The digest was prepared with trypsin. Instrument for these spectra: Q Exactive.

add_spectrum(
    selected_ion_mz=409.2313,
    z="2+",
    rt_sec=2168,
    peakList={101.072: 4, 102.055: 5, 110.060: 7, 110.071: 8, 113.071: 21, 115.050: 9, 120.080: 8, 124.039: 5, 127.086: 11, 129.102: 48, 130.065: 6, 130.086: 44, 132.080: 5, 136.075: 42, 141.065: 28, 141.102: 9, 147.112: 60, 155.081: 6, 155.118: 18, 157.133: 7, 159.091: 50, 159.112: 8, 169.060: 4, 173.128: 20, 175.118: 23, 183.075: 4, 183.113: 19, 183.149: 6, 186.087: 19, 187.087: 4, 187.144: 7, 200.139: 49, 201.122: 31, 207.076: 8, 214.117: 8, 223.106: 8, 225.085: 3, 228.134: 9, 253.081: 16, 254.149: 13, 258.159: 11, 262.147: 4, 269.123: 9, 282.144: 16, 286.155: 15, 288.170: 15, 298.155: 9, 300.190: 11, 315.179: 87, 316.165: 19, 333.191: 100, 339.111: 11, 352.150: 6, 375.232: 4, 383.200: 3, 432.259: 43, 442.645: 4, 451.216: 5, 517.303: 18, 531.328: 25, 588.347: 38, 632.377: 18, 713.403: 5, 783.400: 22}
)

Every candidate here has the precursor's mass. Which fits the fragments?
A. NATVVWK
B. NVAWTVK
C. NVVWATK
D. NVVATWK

A, NATVVWK. The number of matched b and y ions is 6 for A, 2 for B, 2 for C and 3 for D.

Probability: 99%
Peak assignments:
- 147.112: y1
- 333.191: y2
- 432.259: y3
- 531.328: y4
- 632.377: y5
- 186.087: b2
- 129.102: y1-H2O
- 130.086: y1-NH3
- 315.179: y2-H2O
- 316.165: y2-NH3
- 169.060: b2-NH3
- 269.123: b3-H2O
- 300.190: TVV internal
- 159.091: imm. W